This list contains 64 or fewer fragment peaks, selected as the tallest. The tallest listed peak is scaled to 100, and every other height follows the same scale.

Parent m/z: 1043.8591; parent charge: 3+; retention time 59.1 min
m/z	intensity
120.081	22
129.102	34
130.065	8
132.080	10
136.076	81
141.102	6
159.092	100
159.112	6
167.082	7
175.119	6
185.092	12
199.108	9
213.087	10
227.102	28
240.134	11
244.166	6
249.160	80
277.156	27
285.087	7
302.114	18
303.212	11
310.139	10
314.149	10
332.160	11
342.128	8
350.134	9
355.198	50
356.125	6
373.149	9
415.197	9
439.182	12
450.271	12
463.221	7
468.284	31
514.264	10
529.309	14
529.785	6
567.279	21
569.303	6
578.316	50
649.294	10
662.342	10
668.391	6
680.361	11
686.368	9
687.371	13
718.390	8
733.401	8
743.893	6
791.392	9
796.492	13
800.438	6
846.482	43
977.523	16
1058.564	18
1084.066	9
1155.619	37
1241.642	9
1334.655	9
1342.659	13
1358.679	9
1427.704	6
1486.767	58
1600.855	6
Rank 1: YLWDASVEPDPEKIPSFPPDLGFPERK (0.90)
Modifications: none; Elemental formula: C147H213N33O43; From protein: NADH dehydrogenase [ubiquinone] 1 beta subcomplex subunit 7 (Ndufb7, Q9CR61); Location: 9-35; Protein's organism: Mus musculus
Ions assigned:
mz,ion
303.212,y2
529.309,y4
733.401,y6
846.482,y7
1058.564,y9
529.785,y9 2+
1155.619,y10
578.316,y10 2+
1486.767,y13
743.893,y13 2+
800.438,y14 2+
977.523,y17 2+
277.156,b2
649.294,b5
129.102,y1-H2O
569.303,y10-H2O 2+
686.368,y12-H2O 2+
249.160,a2
167.082,int. PS-H2O
185.092,int. PS
199.108,int. EP-CO
213.087,int. PD
227.102,int. EP
302.114,int. WD
310.139,int. PDP
314.149,int. PSF-H2O
332.160,int. PSF
342.128,int. EPD
355.198,int. PEK
373.149,int. WDA
415.197,int. LWD
439.182,int. EPDP
468.284,int. PEKI
567.279,int. PDPEK
680.361,int. PDPEKI
120.081,imm(F)
136.076,imm(Y)
159.092,imm(W)

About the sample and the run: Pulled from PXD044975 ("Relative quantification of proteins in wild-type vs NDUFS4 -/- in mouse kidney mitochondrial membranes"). Source organism: Mus musculus. Sample conditions: material: kidney mitochondrial membranes; genotype: wild type; health: healthy; time: age 4-5 weeks. The proteins underwent trypsin digestion. The peptide ions were fragmented by HCD; the mass spectrometer was Q Exactive HF.